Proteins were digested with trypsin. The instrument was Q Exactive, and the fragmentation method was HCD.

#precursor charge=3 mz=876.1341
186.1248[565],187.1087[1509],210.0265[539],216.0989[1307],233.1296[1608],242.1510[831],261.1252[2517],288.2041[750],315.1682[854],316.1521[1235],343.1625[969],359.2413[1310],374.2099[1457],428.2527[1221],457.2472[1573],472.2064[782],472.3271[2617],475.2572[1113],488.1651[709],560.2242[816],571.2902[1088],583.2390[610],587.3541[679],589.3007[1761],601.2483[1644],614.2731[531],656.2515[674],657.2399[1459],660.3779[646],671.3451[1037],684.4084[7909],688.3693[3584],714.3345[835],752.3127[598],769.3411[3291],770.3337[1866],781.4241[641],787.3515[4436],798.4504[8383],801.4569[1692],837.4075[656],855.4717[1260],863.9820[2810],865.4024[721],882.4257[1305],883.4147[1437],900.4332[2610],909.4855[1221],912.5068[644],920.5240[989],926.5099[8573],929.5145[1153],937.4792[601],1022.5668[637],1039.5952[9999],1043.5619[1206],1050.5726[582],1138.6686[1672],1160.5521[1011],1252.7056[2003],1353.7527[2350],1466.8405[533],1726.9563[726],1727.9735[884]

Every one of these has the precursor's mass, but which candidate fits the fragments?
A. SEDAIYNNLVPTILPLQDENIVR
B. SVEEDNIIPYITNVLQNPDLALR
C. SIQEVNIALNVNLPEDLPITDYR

(B)
For the b and y ions, the match counts are 0 for A, 21 for B and 2 for C.

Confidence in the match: 0.99
Marked peaks:
ion	m/z
y2	288.20
y3	359.24
y4	472.33
y5	587.35
y6	684.41
y7	798.45
y8	926.51
y9	1039.60
y10	1138.67
y11	1252.71
y12	1353.75
y13	1466.84
y15	1726.96
y15^2	863.98
y16^2	920.52
b2	187.11
b3	316.15
b5	560.22
b7	787.35
b8	900.43
b10	1160.55
y7-NH3	781.42
y8-NH3	909.49
y9-NH3	1022.57
y15-NH3^2	855.47
b6-H2O	656.25
b6-NH3	657.24
b7-H2O	769.34
b8-H2O	882.43
b8-NH3	883.41
internal TN	216.10
internal PY-CO	233.13
internal LQ	242.15
internal PY	261.13
internal TNV	315.17
internal DNI	343.16
internal IPY	374.21
internal ITNV	428.25
internal EDNI	472.21
internal PYIT	475.26
internal EEDN	488.17
internal PYITN	589.30
internal PYITNV	688.37
y15 M+1	1727.97